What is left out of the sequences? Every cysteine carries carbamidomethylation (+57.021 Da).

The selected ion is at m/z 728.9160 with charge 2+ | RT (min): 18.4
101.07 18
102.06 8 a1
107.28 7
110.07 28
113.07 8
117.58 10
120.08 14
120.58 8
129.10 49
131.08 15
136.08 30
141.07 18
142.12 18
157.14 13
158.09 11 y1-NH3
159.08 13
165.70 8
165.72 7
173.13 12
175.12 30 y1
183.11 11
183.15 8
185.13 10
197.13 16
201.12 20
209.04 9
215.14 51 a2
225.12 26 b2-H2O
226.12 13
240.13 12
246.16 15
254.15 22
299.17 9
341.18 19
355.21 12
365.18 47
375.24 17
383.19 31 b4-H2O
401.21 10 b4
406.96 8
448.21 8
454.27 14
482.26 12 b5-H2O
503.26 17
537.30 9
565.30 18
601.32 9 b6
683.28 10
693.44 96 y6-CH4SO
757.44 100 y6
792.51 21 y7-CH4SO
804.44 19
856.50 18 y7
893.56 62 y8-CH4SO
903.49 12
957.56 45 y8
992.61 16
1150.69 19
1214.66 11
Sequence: ELGTVTVPIKM(ox)PR (fairly confident, 90%)
Chemical formula: C64H113N17O19S
Calculated mass: 1455.8119 Da
Error: +3.8 ppm
Explained intensity: 44%
Backbone bonds with an ion: 5 of 12
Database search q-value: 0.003
Protein match: Large ribosomal subunit protein bL9 (rplI, A0A0K2G6G8)
Species: Nitrospira moscoviensis
Precursor neutral mass: 1455.817 Da
Order not shown by the fragments: E1-T4, P8-P12

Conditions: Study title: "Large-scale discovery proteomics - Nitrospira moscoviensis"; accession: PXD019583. Organism: Nitrospira moscoviensis. The sample: strain: M-1; genome: NZ_CP011801.1; material: cells; medium: NOB mineral salts medium with nitrite; setting: membrane bioreactor, steady state; extract: membrane protein fraction (DDM solubilised). Protease for the digest: trypsin. Instrument for these spectra: Q Exactive.